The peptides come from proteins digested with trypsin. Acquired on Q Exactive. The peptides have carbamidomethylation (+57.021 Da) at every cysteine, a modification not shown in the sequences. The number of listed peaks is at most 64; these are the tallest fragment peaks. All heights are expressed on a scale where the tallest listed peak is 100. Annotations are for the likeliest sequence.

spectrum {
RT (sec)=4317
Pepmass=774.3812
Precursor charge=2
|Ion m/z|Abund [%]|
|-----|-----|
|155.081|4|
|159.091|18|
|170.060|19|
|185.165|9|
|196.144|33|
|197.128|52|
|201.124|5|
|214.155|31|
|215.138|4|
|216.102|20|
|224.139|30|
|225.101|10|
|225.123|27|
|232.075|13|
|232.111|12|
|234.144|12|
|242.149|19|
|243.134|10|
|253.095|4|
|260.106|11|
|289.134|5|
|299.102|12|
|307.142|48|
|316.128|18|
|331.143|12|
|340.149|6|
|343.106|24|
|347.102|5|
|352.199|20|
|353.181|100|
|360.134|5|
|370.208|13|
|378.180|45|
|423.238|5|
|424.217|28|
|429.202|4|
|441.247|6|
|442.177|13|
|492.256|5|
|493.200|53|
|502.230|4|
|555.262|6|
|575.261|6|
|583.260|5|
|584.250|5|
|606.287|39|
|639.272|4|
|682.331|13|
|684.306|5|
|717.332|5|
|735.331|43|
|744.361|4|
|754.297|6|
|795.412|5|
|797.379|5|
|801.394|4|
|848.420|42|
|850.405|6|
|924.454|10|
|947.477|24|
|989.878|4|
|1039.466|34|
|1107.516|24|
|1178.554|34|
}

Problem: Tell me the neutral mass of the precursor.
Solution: With 1.00728 as the proton mass, (m/z − 1.00728) × 2 = 1546.748 Da.

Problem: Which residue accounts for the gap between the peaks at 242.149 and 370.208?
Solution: Spacing 128.059 -> glutamine (Q), residue mass 128.059.

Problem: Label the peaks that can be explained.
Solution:
y(2): 307.142
y(3): 378.180
y(4): 493.200
y(5): 606.287
y(6): 735.331
y(7): 848.420
y(8): 947.477
y(9): 1107.516
y(10): 1178.554
b(2): 242.149
b(3): 370.208
b(4): 441.247
y(2)-H2O: 289.134
y(6)-H2O: 717.332
b(2)-H2O: 224.139
b(2)-NH3: 225.123
b(3)-H2O: 352.199
b(3)-NH3: 353.181
b(4)-H2O: 423.238
b(4)-NH3: 424.217
b(5)-H2O: 583.260
b(5)-NH3: 584.250
b(6)-H2O: 682.331
b(7)-H2O: 795.412
b(8)-H2O: 924.454
a(2): 214.155
internal-LE-CO: 215.138
internal-AC: 232.075
internal-CV-CO: 232.111
internal-LE: 243.134
internal-CV: 260.106
internal-ACV: 331.143
internal-DAC: 347.102
internal-QAC: 360.134
internal-CVLE: 502.230

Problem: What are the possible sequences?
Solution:
* QLQACVLEIDACK [99%]

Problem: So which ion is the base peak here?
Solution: The ion at m/z 353.181 is b(3)-NH3, corresponding to the first 3 residues (QLQ), charge 1+ after loss of ammonia.